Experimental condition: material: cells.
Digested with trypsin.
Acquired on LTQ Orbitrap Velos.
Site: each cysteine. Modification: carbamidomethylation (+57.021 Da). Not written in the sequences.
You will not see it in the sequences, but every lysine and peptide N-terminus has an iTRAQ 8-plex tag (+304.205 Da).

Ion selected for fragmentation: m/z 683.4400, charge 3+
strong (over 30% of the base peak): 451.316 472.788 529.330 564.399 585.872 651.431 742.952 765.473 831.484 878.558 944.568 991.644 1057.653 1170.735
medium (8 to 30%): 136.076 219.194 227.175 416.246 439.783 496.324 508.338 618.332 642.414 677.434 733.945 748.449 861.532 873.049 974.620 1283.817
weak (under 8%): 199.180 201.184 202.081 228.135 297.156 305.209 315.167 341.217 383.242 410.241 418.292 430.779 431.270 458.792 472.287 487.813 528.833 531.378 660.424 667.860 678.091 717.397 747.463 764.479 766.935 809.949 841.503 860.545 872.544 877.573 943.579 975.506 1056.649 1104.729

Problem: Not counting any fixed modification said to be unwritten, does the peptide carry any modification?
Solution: No, there is none to report.

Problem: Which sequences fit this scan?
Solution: LLEGNLIILNSLK
Confidence: high
Other candidates: none

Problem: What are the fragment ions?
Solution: LI-CO internal 199.180, NS internal 202.081, LI internal 227.175, NL internal 228.135, LNS-H2O internal 297.156, intact tag 305.209, LNS internal 315.167, NLI internal 341.217, y4 2+ 383.242, b1 418.292, y5-H2O 2+ 430.779, y5-NH3 2+ 431.270, y5 2+ 439.783, y1 451.316, y6-NH3 2+ 487.813, y6 2+ 496.324, b2 531.378, y2 564.399, b3-H2O 642.414, y3 651.431, b3 660.424, precursor-H2O 3+ 677.434, y4-H2O 747.463, y4-NH3 748.449, y4 765.473, b5 831.484, y5-H2O 860.545, y5-NH3 861.532, y5 878.558, b6 944.568, y6-NH3 974.620, y6 991.644, b7 1057.653, y7 1104.729, b8 1170.735, b9 1283.817

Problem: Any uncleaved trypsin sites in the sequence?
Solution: It has none.